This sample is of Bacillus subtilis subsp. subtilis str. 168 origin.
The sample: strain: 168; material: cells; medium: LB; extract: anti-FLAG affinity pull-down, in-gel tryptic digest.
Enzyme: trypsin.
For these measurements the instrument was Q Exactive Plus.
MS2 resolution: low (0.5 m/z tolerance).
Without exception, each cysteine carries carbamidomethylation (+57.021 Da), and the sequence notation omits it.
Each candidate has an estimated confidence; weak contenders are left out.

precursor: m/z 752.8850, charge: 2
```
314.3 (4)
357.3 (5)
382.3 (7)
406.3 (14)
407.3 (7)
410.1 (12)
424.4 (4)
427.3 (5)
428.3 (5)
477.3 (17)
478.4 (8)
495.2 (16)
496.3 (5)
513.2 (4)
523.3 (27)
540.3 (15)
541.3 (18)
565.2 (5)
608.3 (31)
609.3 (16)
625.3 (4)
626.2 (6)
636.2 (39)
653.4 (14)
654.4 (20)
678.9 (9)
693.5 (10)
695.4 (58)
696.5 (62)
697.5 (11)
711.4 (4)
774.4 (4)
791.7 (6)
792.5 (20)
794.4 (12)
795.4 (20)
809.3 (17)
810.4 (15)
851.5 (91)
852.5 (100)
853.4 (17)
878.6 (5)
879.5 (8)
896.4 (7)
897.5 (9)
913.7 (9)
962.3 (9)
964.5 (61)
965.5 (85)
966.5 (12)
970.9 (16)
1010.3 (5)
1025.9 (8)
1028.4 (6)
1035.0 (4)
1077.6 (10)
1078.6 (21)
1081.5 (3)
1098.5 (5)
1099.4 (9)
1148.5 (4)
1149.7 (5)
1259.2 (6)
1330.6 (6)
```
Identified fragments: 357.3 b4, 406.3 y3, 410.1 b5-18, 477.3 y4, 513.2 a6, 523.3 b6-18, 541.3 b6, 608.3 y5, 609.3 y5 M+1, 654.4 b7, 693.5 b8-18, 695.4 y6, 696.5 y14^2+, 711.4 b8, 792.5 b9-18, 794.4 y7, 851.5 y8, 879.5 b10-18, 897.5 b10, 964.5 y9, 1028.4 b11, 1077.6 y10, 1081.5 b12-18, 1099.4 b12, 1148.5 y11, 1330.6 b14
Candidates:
#1 LGAN(+0.98)AILGVSMACAR (0.85)
#2 something else (0.15)
Modifications: deamidation on N4; Molecular formula: C62H109N19O20S2; Precursor error: +1.1 ppm; Explained intensity: 50%; Cleavages seen: 11 of 14; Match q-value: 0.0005; Stretches of unproven order: G2-N4, C13-A14